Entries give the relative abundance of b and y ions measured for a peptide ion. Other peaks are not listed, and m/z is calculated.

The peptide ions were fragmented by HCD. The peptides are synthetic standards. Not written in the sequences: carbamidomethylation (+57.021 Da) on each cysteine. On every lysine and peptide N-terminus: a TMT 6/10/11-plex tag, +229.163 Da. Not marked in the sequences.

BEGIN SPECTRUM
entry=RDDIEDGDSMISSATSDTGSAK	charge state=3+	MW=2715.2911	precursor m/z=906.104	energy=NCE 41
|mass|I(rel)|ion|
|-----|-----|-----|
|251.153|8|b2²⁺|
|308.666|41|b3²⁺|
|376.276|78|y1|
|429.730|17|b5²⁺|
|447.313|27|y2|
|487.243|67|b6²⁺|
|501.298|9|b2|
|515.754|8|b7²⁺|
|534.345|25|y3|
|573.267|100|b8²⁺|
|591.366|37|y4|
|616.325|32|b3|
|616.783|61|b9²⁺|
|682.304|25|b10²⁺|
|692.414|43|y5|
|729.409|6|b4|
|738.846|5|b11²⁺|
|786.393|9|y14²⁺|
|807.441|18|y6|
|858.452|10|b5|
|894.473|23|y7|
|973.479|36|b6|
|995.521|18|y8|
|1030.500|11|b7|
|1066.558|10|y9|
|1145.527|31|b8|
|1153.590|6|y10|
|1232.559|16|b9|
|1240.622|8|y11|
|1363.600|12|b10|
END SPECTRUM

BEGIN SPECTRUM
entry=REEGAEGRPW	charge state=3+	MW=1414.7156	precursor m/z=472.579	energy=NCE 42
|mass|I(rel)|ion|
|-----|-----|-----|
|193.639|31|b1²⁺|
|205.097|13|y1|
|258.161|7|b2²⁺|
|302.150|100|y2|
|322.682|27|b3²⁺|
|351.193|17|b4²⁺|
|386.271|7|b1|
|386.711|20|b5²⁺|
|451.232|34|b6²⁺|
|479.743|26|b7²⁺|
|515.273|46|y4|
|644.315|34|y5|
|701.378|7|b4|
|715.352|17|y6|
|772.374|25|y7|
|958.479|13|b7|
|1030.459|7|y9|
END SPECTRUM

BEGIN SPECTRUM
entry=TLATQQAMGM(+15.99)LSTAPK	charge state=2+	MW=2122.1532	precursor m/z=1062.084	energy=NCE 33
|mass|I(rel)|ion|
|-----|-----|-----|
|331.218|9|b1|
|376.276|12|y1|
|444.302|10|b2|
|473.328|100|y2|
|515.339|12|b3|
|544.366|11|y3|
|616.387|10|b4|
|645.413|6|y4|
|732.445|9|y5|
|744.445|9|b5|
|845.529|5|y6|
|872.504|14|b6|
|943.541|12|b7|
|1049.586|2|y8|
|1074.582|8|b8|
|1131.603|5|b9|
|1180.627|2|y9|
|1251.664|2|y10|
|1278.638|2|b10|
|1650.839|3|b14|
END SPECTRUM

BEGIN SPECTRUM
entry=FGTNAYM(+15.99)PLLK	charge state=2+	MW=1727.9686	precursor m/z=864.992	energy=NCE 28
|mass|I(rel)|ion|
|-----|-----|-----|
|376.276|94|y1|
|377.239|32|b1|
|434.260|13|b2|
|489.360|31|y2|
|535.308|18|b3|
|602.444|4|y3|
|649.351|29|b4|
|699.497|100|y4|
|720.388|39|b5|
|846.532|20|y5|
|883.451|46|b6|
|1009.595|10|y6|
|1030.487|45|b7|
|1080.632|6|y7|
|1194.675|7|y8|
|1240.623|8|b9|
|1352.745|11|y10|
|1353.707|28|b10|
END SPECTRUM

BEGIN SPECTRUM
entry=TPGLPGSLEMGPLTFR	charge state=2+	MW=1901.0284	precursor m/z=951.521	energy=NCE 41
|mass|I(rel)|ion|
|-----|-----|-----|
|175.119|46|y1|
|322.187|11|y2|
|331.218|100|b1|
|423.235|7|y3|
|485.292|50|b3|
|598.376|36|b4|
|633.372|10|y5|
|690.393|16|y6|
|821.434|40|y7|
|839.482|7|b7|
|950.476|12|y8|
|952.567|10|b8|
|1063.560|6|y9|
|1081.609|6|b9|
|1150.593|5|y10|
|1207.614|10|y11|
|1304.667|48|y12|
|1417.751|3|y13|
|1474.772|7|y14|
|1571.825|27|y15|
END SPECTRUM

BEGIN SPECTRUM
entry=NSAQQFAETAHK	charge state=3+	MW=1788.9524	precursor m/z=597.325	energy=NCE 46
|mass|I(rel)|ion|
|-----|-----|-----|
|257.171|38|y2²⁺|
|344.213|21|b1|
|376.276|95|y1|
|431.245|54|b2|
|502.282|100|b3|
|513.335|40|y2|
|584.372|10|y3|
|630.341|70|b4|
|685.419|11|y4|
|758.399|51|b5|
|814.462|4|y5|
|885.499|4|y6|
|905.468|6|b6|
END SPECTRUM

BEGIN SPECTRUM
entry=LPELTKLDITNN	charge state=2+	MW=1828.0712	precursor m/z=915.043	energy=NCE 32
|mass|I(rel)|ion|
|-----|-----|-----|
|343.254|100|b1|
|569.350|8|b3|
|570.873|8|b6²⁺|
|627.415|8|b7²⁺|
|684.929|96|b8²⁺|
|741.471|28|b9²⁺|
|743.919|8|y11²⁺|
|791.995|16|b10²⁺|
|849.016|28|b11²⁺|
|1486.831|16|y11|
END SPECTRUM

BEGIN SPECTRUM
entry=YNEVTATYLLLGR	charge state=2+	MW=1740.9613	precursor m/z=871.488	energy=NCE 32
|mass|I(rel)|ion|
|-----|-----|-----|
|175.119|54|y1|
|232.140|21|y2|
|345.224|18|y3|
|393.234|83|b1|
|458.309|18|y4|
|507.276|40|b2|
|571.393|12|y5|
|636.319|100|b3|
|734.456|12|y6|
|735.387|63|b4|
|835.504|22|y7|
|836.435|31|b5|
|906.541|32|y8|
|907.472|34|b6|
|1007.588|82|y9|
|1008.520|55|b7|
|1106.657|70|y10|
|1171.583|42|b8|
|1235.699|34|y11|
|1284.667|50|b9|
|1349.742|99|y12|
|1397.751|29|b10|
|1510.835|9|b11|
|1567.857|19|b12|
END SPECTRUM

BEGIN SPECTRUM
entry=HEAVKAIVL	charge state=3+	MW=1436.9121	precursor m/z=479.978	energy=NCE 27
|mass|I(rel)|ion|
|-----|-----|-----|
|132.102|10|y1|
|231.170|33|y2|
|248.639|8|b2²⁺|
|284.158|21|b3²⁺|
|333.692|8|b4²⁺|
|367.229|8|b1|
|496.272|5|b2|
|512.321|26|b5²⁺|
|547.840|100|b6²⁺|
|567.309|10|b3|
|604.382|80|b7²⁺|
|653.916|15|b8²⁺|
END SPECTRUM

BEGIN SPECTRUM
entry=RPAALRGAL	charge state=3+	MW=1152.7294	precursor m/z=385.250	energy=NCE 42
|mass|I(rel)|ion|
|-----|-----|-----|
|132.102|90|y1|
|193.639|65|b1²⁺|
|203.139|19|y2|
|242.166|3|b2²⁺|
|277.684|15|b3²⁺|
|313.203|77|b4²⁺|
|369.745|60|b5²⁺|
|384.740|13|y8²⁺|
|386.271|21|b1|
|416.262|100|y4|
|529.346|56|y5|
|554.361|8|b3|
|600.383|81|y6|
|625.398|24|b4|
|671.420|58|y7|
|738.482|18|b5|
|768.473|65|y8|
END SPECTRUM

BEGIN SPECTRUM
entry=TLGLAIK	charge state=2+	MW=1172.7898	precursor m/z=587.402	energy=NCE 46
|mass|I(rel)|ion|
|-----|-----|-----|
|331.218|91|b1|
|376.276|82|y1|
|444.302|35|b2|
|489.360|35|y2|
|501.323|100|b3|
|560.397|32|y3|
|614.407|63|b4|
|673.481|7|y4|
|685.445|41|b5|
|730.502|15|y5|
|798.529|5|b6|
|843.586|7|y6|
END SPECTRUM

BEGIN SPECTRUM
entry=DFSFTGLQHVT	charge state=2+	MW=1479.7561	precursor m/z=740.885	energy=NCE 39
|mass|I(rel)|ion|
|-----|-----|-----|
|110.071|100|imm(H)|
|219.134|1|y2|
|299.171|1|y5²⁺|
|345.197|15|b1|
|356.193|7|y3|
|492.266|9|b2|
|579.298|19|b3|
|631.822|3|b9²⁺|
|726.366|15|b4|
|827.414|14|b5|
|884.435|54|b6|
|997.519|27|b7|
|1125.578|25|b8|
END SPECTRUM

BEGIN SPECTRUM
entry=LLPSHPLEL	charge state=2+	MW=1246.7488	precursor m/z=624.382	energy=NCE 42
|mass|I(rel)|ion|
|-----|-----|-----|
|132.102|3|y1|
|261.145|5|y2|
|343.254|68|b1|
|374.229|3|y3|
|389.245|22|b5²⁺|
|437.771|3|b6²⁺|
|456.338|100|b2|
|471.281|7|y4|
|494.313|2|b7²⁺|
|553.391|7|b3|
|558.834|1|b8²⁺|
|640.423|79|b4|
|777.482|18|b5|
END SPECTRUM

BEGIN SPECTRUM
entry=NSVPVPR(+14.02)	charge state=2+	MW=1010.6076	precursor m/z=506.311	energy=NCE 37
|mass|I(rel)|ion|
|-----|-----|-----|
|189.135|40|y1|
|286.187|16|y2|
|344.213|21|b1|
|385.256|1|y3|
|431.245|41|b2|
|482.309|41|y4|
|530.314|100|b3|
|581.377|8|y5|
|627.366|16|b4|
|668.409|15|y6|
|726.435|53|b5|
|823.488|1|b6|
END SPECTRUM